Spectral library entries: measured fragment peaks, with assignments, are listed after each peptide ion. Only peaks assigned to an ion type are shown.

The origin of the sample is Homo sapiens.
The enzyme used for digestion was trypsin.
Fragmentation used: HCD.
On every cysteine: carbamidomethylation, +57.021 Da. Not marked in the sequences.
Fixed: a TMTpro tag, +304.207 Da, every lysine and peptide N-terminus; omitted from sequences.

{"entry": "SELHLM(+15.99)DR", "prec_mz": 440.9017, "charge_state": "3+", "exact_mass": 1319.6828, "ions": [[158.09,14.0,"y1-NH3"],[175.12,67.7,"y1"],[223.15,19.2,"int. LH-CO"],[251.15,20.4,"int. LH"],[290.14,9.7,"y2"],[305.21,21.8,"whole tag"],[312.17,24.7,"y5-CH4SO²⁺"],[344.17,11.6,"y5²⁺"],[373.18,40.9,"y3-CH4SO"],[386.22,18.4,"b4²⁺"],[392.24,22.1,"b1"],[419.57,35.9,"parent-CH4SO³⁺"],[437.18,12.0,"y3"],[486.26,84.8,"y4-CH4SO"],[493.29,22.4,"a2"],[503.28,7.6,"b2-H2O"],[521.29,100.0,"b2"],[550.26,25.1,"y4"],[606.38,19.8,"a3"],[623.32,38.8,"y5-CH4SO"],[634.37,86.2,"b3"],[687.32,11.9,"y5"],[736.41,8.2,"y6-CH4SO"],[865.45,9.4,"y7-CH4SO"]]}
Confidence: confident

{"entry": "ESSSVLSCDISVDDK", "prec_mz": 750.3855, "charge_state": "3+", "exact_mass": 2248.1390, "ions": [[305.21,20.7,"whole tag"],[363.10,11.0,"int. SCD"],[434.26,8.9,"b1"],[451.32,100.0,"y1"],[566.34,15.4,"y2"],[608.32,7.8,"b3"],[677.34,14.3,"b4-H2O"],[681.37,38.7,"y3"],[695.35,28.8,"b4"],[766.42,8.3,"a5"],[780.44,10.2,"y4"],[794.42,44.7,"b5"],[867.47,23.5,"y5"],[907.50,26.0,"b6"],[1269.59,10.8,"b9"]]}
Confidence: confident